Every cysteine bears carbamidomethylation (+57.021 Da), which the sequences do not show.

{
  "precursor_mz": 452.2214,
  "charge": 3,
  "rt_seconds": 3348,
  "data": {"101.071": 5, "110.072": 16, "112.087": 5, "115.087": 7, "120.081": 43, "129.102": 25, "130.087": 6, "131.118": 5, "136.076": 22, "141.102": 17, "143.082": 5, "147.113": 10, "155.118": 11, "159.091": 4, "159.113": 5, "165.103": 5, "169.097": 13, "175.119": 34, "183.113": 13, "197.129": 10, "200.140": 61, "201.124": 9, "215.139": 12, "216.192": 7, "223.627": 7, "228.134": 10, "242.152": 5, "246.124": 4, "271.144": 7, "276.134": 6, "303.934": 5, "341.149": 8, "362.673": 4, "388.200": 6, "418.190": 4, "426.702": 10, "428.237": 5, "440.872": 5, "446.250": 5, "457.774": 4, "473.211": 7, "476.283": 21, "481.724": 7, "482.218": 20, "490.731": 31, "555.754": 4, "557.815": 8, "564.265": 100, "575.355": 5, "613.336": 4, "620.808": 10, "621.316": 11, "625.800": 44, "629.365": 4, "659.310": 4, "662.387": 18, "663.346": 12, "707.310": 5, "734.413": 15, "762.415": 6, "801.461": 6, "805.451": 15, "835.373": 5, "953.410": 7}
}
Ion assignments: 101.071 imm(Q), 112.087 imm(R-NH3), 120.081 imm(F), 136.076 imm(Y), 175.119 y1, 200.140 a2, 223.627 y3^2, 228.134 b2, 276.134 internal FQ, 362.673 y5^2, 418.190 y6-NH3^2, 426.702 y6^2, 428.237 y3-H2O, 446.250 y3, 481.724 y7-H2O^2, 482.218 y7-NH3^2, 490.731 y7^2, 555.754 y8-NH3^2, 564.265 y8^2, 620.808 y9^2, 707.310 y5-NH3, 835.373 y6-NH3
Rank 1: NLFQQYDRDR [99%]
Precursor mass error: -0.1 ppm
Intensity explained: 50%
Cleavages seen: 7 of 9
Measured neutral mass: 1353.642 Da
Stretches of unproven order: Y6-D7, R8-D9

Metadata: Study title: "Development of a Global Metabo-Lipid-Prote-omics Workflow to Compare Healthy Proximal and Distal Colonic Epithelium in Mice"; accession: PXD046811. The biological source of the sample is Mus musculus. Sample details: genotype: wild type; health: healthy. enzyme=trypsin. Peptides were fragmented with HCD and the spectra were recorded on Q Exactive HF-X.